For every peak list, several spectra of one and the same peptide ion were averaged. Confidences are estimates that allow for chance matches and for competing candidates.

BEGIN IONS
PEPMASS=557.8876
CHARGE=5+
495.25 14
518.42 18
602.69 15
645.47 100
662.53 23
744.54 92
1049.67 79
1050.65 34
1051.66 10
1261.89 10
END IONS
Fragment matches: 495.25 is b8(2+); 645.47 is y5; 744.54 is y6; 1049.67 is y9; 1050.65 is y9+i; 1261.89 is y11
Ranked matches:
#1 SLNHDQFM[Oxidation]EGVLHVLPAHVEDLLR, tentative

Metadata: Taxonomy: Zea mays. Precursor fragmentation: HCD. Fragment tolerance: 0.5 m/z.